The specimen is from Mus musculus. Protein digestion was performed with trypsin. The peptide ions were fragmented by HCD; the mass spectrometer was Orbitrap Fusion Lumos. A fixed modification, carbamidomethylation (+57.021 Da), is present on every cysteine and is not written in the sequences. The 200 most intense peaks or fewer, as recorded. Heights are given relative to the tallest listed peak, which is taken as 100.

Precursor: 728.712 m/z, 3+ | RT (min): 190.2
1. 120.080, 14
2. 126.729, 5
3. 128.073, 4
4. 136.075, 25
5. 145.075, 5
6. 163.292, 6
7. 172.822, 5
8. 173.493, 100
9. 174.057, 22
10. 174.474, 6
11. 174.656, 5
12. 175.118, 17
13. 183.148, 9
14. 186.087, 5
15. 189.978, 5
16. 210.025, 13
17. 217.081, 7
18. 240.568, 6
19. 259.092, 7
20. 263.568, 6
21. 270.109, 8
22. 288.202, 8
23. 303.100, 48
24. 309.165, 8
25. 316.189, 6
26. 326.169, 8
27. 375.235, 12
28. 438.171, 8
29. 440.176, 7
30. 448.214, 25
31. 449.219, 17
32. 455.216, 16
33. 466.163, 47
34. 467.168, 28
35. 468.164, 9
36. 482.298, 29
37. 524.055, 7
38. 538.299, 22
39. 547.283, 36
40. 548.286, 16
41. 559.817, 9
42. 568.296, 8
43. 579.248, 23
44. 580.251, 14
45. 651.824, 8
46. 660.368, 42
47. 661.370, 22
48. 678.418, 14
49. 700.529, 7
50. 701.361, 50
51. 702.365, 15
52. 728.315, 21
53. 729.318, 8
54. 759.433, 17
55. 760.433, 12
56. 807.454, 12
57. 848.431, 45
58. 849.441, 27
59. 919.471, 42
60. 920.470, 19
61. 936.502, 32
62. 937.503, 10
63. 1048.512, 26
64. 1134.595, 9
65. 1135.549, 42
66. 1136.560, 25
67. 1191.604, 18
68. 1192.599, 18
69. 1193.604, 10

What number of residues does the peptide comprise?
Number of residues: 19.

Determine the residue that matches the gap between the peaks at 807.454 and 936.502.
Delta = 129.048; match: glutamate (E) (residue mass 129.043).

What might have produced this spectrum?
{"PLSIAPVEELSEAFYYSLR": 0.99}

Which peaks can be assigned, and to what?
175.118 is y1, 288.202 is y2, 375.235 is y3, 538.299 is y4, 701.361 is y5, 848.431 is y6, 919.471 is y7, 1048.512 is y8, 1135.549 is y9, 482.298 is b5, 678.418 is b7, 807.454 is b8, 936.502 is b9, 183.148 is a2, 326.169 is internal PVE, 455.216 is internal PVEE, 568.296 is internal PVEEL, 120.080 is F immonium, 136.075 is Y immonium, 702.365 is y5+i, 849.441 is y6+i, 920.470 is y7+i, 937.503 is b9+i, 1136.560 is y9+i

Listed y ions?
y1, y2, y3, y4, y5, y6, y7, y8 and y9.